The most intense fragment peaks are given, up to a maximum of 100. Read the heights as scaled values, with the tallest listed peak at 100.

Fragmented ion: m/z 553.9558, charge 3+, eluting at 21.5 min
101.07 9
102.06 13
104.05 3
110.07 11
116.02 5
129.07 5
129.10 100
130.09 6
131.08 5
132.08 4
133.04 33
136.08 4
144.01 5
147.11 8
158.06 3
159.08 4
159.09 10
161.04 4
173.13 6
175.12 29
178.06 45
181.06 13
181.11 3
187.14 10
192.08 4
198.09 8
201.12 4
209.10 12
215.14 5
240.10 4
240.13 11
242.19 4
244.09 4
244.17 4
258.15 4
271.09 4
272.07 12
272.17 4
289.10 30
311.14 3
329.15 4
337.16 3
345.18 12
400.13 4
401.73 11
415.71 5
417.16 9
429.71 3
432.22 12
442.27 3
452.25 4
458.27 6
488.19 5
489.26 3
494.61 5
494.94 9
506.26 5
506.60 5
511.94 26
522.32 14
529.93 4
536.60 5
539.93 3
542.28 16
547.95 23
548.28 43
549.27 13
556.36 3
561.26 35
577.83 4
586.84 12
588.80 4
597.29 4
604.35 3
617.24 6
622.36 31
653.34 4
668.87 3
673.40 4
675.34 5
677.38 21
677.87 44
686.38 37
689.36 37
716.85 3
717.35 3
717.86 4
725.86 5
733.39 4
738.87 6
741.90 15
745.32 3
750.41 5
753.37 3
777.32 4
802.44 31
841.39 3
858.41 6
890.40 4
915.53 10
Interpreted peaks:
677.87: y11-17^2+
548.28: p-17^3+
686.38: y11^2+
689.36: y5
561.26: y4
133.04: a1
622.36: y10^2+
802.44: y6
289.10: b2
175.12: y1
547.95: p-18^3+
677.38: y11-18^2+
741.90: y12-17^2+
522.32: y8^2+
102.06: immonium E
586.84: y9^2+
432.22: y3
272.07: b2-17
345.18: y5^2+
401.73: y6^2+
240.13: internal EK-18
915.53: y7
101.07: immonium Q
417.16: b3
458.27: y7^2+
617.24: b5
858.41: b7
750.41: y12^2+
488.19: b4
400.13: b3-17
242.19: internal KI
577.83: y9-18^2+
258.15: internal EK
329.15: internal QAE
271.09: b2-18
429.71: b7^2+
442.27: internal AEKI
311.14: internal QAE-18
841.39: b7-17
Leading candidate: C(cam)QQAEKILKEQER (very strong)
Modified residues: carbamidomethylation on C1; Calculated mass: 1658.8410 Da; Precursor mass error: +2.7 ppm; Matched intensity: 55%; Cleavages seen: 11 of 12; From protein: Stress-induced-phosphoprotein 1 (STIP1, P31948); Residues: 339-351; Neutral mass: 1658.846 Da; Stretches of unproven order: Q11-E12

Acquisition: The sample comes from Homo sapiens. Conditions of this sample: strain: K562; material: cytoplasmic fraction; extract: total protein; method: nanoLC-MS/MS Q Exactive Plus, data-dependent. Proteolytic enzyme: trypsin. Ions fragmented via HCD.